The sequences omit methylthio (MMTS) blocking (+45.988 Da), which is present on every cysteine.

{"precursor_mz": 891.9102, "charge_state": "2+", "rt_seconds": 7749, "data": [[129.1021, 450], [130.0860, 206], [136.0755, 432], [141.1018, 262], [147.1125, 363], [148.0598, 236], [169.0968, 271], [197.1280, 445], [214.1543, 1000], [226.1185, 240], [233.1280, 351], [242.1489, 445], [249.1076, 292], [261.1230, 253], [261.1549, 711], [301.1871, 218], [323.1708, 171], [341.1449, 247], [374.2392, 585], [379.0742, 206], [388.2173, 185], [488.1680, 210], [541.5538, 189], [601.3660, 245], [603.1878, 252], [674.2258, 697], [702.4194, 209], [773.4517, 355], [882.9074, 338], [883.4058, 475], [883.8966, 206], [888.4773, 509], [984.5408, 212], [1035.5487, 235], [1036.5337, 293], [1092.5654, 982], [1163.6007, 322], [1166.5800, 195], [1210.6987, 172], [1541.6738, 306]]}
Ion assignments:
| m/z | ion |
|---|---|
| 147.1125 | y1+ +K |
| 261.1549 | y2+ +N |
| 374.2392 | y3+ +L |
| 601.3660 | y5+ +NI |
| 702.4194 | y6+ +T |
| 773.4517 | y7+ +A |
| 888.4773 | y8+ +D |
| 1035.5487 | y9+ +F |
| 1092.5654 | y10+ +G |
| 1163.6007 | y11+ +A |
| 1541.6738 | y14+ +CDN |
| 242.1489 | b2+ +QL |
| 129.1021 | y1-H2O+ |
| 130.0860 | y1-NH3+ |
| 488.1680 | b4-H2O+ |
| 603.1878 | b5-NH3+ |
| 674.2258 | b6-NH3+ |
| 214.1543 | a2+ |
| 882.9074 | precursor-H2O++ |
| 883.4058 | precursor-NH3++ |
| 379.0742 | int(CDN) |
Putative peptide: QLCDNAGFDATNILNK (very high)
Error: -1.0 ppm
Intensity explained: 65%
Cleavages seen: 11 of 15
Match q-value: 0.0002
Protein: T-complex protein 1 subunit eta (CCT7, Q99832)
Likely co-fragmented peptide: ETQVILLDTPGIISPGK, charge 2, m/z 891.01; its peaks: y3+ 301.1871, y4+ 388.2173, y10+ 984.5408, y12+ 1210.6987

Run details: The sample analysed here came from Homo sapiens. Sample conditions: strain: HEK293T; material: cells (anti-FLAG immunoprecipitate); time: 48 h after transfection; extract: glycine eluate, trypsin digest. Digestion was done with trypsin. Measured on Q Exactive (HCD).